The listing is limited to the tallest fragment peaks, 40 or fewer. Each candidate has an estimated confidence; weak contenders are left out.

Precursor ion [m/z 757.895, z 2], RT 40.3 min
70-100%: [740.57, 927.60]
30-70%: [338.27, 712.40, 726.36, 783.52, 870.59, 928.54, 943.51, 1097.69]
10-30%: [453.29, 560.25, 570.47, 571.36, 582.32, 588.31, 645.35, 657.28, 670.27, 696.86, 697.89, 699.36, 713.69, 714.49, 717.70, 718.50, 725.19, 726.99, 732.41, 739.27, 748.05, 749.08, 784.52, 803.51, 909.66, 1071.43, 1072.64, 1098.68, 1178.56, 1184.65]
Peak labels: 712.40 is y8; 783.52 is y9; 870.59 is y10; 927.60 is y11; 1097.69 is y13; 1184.65 is y14; 588.31 is b6; 645.35 is b7; 732.41 is b8; 803.51 is b9; 560.25 is a6; 749.08 is parent-H2O++; 784.52 is y9 13C; 928.54 is y11 13C; 1098.68 is y13 13C
Best match: SNESGLGSAPIAAAAAK (secure)
Cleavages seen: 6 of 16 | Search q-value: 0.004 | Neutral mass: 1513.775 Da | Residues whose order the peaks leave open: S1-E3, G5-L6, P10-K17

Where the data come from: The material is from Clostridioides difficile 050-P50-2011. The sample: material: cells (cytoplasmic proteome); genotype: wild type; treatment: high iron; dose: 15 µM iron; time: exponential growth phase; medium: Clostridium difficile minimal medium (CDMM). Enzyme used for proteolysis: trypsin. Fragmentation was carried out by CID, with LTQ Orbitrap Elite as the instrument. Fragment masses are of low resolution, good to about 0.5 m/z.